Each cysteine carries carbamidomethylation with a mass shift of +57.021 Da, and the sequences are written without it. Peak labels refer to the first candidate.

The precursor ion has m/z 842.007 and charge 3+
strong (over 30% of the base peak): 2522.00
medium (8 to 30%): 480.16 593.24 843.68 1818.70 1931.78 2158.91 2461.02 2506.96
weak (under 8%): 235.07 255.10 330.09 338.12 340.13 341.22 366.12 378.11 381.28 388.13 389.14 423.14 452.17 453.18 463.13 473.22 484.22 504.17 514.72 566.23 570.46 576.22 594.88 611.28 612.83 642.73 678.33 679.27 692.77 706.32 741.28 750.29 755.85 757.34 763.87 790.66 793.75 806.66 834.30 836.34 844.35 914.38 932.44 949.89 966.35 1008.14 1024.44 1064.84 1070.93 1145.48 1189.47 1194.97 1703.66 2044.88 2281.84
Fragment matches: 611.28 [y5] | 914.38 [y8 +STD] | 692.77 [y11++ +CFY] | 750.29 [y12++ +D] | 1703.66 [y14 +GF] | 1818.70 [y15 +D] | 1931.78 [y16 +I] | 2044.88 [y17 +L] | 2158.91 [y18 +N] | 1145.48 [y19++ +M] | 235.07 [b2 +M[+15.9949]S] | 366.12 [b3 +M] | 480.16 [b4 +N] | 593.24 [b5 +L] | 706.32 [b6 +I] | 1189.47 [b20++] | 741.28 [y12-H2O++] | 1070.93 [y18-H2O++] | 463.13 [b4-NH3] | 576.22 [b5-NH3] | 338.12 [a3] | 452.17 [a4] | 678.33 [a6] | 836.34 [parent-NH3+++] | 341.22 [internal-NLI] | 423.14 [internal-FDC]
Proposed sequence: M[+15.9949]SMNLIDGFDCFYSTDDHDPK - 98%
Elemental formula: C107H154N26O39S3 | Calculated monoisotopic mass: 2523.0029 Da | Bonds covered: 11 of 20 | Precursor neutral mass: 2522.999 Da | Residues the ladder does not order: M1-S2, G8-F9, C11-Y13, S14-D16, D17-P20

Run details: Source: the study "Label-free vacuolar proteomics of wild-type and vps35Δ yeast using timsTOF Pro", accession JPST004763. Species of origin: Saccharomyces cerevisiae. Vacuoles were isolated from wild-type and vps35 deletion Saccharomyces cerevisiae grown to stationary phase and analysed by label-free proteomics. The aim was to identify retromer cargoes that accumulate in vacuoles when the retromer subunit Vps35 is missing. Sample details: strain: BY4741; material: isolated vacuoles; genotype: vps35 deletion; time: stationary phase. The proteins had been digested by trypsin. The spectra were recorded on timsTOF Pro.